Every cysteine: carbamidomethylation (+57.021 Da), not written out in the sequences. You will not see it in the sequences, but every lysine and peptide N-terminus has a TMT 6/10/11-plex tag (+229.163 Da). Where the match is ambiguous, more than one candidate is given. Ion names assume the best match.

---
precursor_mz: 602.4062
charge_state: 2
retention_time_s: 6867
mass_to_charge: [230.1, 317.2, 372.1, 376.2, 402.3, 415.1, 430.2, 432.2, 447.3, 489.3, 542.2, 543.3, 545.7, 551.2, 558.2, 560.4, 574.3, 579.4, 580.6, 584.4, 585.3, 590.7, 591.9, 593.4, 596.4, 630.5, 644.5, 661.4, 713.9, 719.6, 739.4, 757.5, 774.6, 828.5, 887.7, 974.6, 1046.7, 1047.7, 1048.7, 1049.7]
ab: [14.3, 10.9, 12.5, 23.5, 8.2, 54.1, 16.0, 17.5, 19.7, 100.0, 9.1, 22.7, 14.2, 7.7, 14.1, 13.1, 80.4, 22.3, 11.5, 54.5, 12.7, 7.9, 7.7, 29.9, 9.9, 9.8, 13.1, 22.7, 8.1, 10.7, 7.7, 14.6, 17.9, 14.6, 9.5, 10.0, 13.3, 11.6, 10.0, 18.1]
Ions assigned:
y1	376.2
y2	447.3
y3	560.4
y4	661.4
y5	774.6
y6	887.7
b1	317.2
b2	430.2
b3	543.3
b4	644.5
b5	757.5
b6	828.5
b5-H2O	739.4
a2	402.3
parent-H2O^2	593.4
Candidates, best first:
#1 SILTLAK (prob. 0.99)
Monoisotopic mass: 1202.8004 Da; Intensity explained: 31%; Species: Homo sapiens; Observed mass: 1202.798 Da

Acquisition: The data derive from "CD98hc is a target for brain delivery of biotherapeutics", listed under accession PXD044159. The sample was taken from Homo sapiens. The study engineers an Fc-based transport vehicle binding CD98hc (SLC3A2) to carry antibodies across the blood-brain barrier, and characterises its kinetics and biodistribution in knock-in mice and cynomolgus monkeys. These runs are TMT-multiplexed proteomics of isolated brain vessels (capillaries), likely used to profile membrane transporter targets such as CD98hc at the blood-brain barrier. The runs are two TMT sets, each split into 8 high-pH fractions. Brain capillaries lysed in DDM buffer, sonicated, reduced/alkylated, TCA-precipitated, LysC/trypsin digested, TMT 10-plex labelled, pooled, high-pH reversed-phase fractionated into 8 fractions; LC-MS2/MS3 on Orbitrap Fusion. Cleaved with trypsin. Fragment spectra were generated by CID and measured on Orbitrap Fusion. The fragment scans are low resolution (about ±0.5 m/z).